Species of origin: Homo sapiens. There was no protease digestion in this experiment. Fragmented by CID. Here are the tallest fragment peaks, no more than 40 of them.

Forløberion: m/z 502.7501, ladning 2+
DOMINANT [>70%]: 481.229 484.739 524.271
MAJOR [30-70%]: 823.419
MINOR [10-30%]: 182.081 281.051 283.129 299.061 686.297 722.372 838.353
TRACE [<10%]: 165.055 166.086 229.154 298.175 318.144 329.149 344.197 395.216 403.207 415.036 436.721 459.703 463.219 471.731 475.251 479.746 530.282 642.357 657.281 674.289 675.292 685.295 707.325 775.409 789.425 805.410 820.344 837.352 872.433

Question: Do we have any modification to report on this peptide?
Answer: None.

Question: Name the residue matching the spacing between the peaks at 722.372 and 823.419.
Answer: The spacing of 101.047 matches threonine (T), whose residue mass is 101.048.

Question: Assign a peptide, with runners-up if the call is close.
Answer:
1. SPLPEPTTY (0.99)

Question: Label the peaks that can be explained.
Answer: 182.081 is y1; 283.129 is y2; 481.229 is y4; 707.325 is y6; 298.175 is b3; 524.271 is b5; 722.372 is b7; 823.419 is b8; 463.219 is y4-18; 805.410 is b8-18
Another precursor seems to contribute: GPYGGGGQYF/2 at m/z 501.72, with 166.086 is y1; 318.144 is b3; 329.149 is y2; 674.289 is b8; 685.295 is y7; 837.352 is b9